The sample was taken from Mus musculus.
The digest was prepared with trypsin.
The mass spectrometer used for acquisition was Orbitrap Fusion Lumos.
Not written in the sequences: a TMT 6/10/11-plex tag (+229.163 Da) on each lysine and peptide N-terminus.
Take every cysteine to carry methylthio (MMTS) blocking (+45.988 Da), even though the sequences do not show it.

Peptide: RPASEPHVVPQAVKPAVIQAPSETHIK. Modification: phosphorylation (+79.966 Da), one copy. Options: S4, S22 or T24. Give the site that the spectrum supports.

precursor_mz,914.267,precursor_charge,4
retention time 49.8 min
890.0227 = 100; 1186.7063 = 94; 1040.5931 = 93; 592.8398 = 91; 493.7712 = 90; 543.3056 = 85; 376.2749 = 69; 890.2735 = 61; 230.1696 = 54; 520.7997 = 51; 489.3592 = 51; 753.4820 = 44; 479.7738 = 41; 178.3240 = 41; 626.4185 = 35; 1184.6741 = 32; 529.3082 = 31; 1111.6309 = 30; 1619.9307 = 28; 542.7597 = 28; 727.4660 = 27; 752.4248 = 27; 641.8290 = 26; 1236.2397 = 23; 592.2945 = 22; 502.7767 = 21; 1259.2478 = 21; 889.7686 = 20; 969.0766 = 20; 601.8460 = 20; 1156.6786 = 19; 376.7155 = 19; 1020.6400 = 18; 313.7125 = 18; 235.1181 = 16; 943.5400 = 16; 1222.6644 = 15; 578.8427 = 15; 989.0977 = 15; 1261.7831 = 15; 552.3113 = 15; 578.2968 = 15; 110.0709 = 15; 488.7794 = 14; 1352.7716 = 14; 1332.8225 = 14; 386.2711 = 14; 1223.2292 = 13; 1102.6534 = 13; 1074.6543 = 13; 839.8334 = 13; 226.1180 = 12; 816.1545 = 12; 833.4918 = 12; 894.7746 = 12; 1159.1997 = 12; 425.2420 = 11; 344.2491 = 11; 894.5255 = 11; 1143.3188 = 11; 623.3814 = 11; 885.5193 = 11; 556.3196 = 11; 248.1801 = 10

Site: S4. Peptide: RPAS[+79.9663]EPHVVPQAVKPAVIQAPSETHIK. The modification must be on S4, not on S22, to fit y7^2 at 520.7997, y7 at 1040.5931 and y18^2 at 1186.7063. Modification at S4 explains y7^2 at 520.7997, y7 at 1040.5931 and y18^2 at 1186.7063; modification at T24 does not.

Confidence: 99%
Assignments: [(110.07, "immonium H"), (226.12, "PQ internal"), (230.17, "whole tag"), (235.12, "PH internal"), (313.71, "y3^2"), (376.27, "y1"), (376.72, "b5-H3PO4^2"), (386.27, "b1"), (425.24, "b6-H3PO4^2"), (489.36, "y2"), (493.77, "b7-H3PO4^2"), (520.80, "y7^2"), (542.76, "b7^2"), (543.31, "b8-H3PO4^2"), (556.32, "y8^2"), (592.29, "b8^2"), (592.84, "b9-H3PO4^2"), (623.38, "b4-H3PO4"), (626.42, "y3"), (641.83, "b9^2"), (727.47, "y4"), (752.42, "b5-H3PO4"), (753.48, "PQAVK internal"), (889.77, "precursor-H3PO4^4"), (943.54, "y6"), (969.08, "b14-H3PO4^2"), (989.10, "y14^2"), (1040.59, "y7"), (1102.65, "b17-H3PO4^2"), (1111.63, "y8"), (1159.20, "b18-H3PO4^2"), (1184.67, "b9-H3PO4"), (1186.71, "y18^2"), (1222.66, "y9-NH3"), (1223.23, "b19-H3PO4^2"), (1236.24, "y19^2"), (1352.77, "y10"), (1619.93, "y13")]